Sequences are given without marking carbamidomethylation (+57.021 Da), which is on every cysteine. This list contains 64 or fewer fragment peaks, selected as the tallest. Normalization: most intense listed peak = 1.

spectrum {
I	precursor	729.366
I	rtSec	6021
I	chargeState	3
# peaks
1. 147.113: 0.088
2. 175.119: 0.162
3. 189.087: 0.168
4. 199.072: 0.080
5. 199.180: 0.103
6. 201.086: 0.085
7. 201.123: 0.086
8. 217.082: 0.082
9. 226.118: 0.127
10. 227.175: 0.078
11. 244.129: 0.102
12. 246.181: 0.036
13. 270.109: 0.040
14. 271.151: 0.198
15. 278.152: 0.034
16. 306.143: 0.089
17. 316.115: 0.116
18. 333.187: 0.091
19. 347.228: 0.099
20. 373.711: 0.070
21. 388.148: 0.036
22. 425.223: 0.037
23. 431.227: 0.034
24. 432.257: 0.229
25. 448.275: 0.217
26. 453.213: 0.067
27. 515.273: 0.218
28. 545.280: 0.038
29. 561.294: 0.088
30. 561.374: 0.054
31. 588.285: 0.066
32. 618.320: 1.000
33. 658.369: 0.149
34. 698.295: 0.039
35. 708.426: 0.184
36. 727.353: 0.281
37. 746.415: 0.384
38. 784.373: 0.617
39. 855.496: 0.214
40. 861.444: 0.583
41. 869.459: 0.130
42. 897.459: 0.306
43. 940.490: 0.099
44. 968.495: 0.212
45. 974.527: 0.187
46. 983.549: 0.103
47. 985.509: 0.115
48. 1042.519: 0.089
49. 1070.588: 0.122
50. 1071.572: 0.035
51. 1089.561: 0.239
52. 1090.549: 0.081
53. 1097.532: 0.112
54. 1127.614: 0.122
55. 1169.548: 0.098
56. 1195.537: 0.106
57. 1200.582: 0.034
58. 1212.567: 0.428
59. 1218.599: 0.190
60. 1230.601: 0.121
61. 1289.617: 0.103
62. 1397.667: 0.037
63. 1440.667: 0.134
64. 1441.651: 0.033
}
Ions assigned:
  147.113 y1
  189.087 b2
  373.711 y6^2
  746.415 y6
  974.527 y8
  1195.537 b11-NH3
  1212.567 b11
Assignment: TSQVVEQDVPEEVDRAKEK (80%)

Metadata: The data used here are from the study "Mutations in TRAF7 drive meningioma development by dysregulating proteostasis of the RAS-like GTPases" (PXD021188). Sample source (organism): Homo sapiens. Sample details: material: primary meningeal cells; extract: tryptic digest, total proteome. The proteins underwent trypsin digestion. The data come from Q Exactive HF.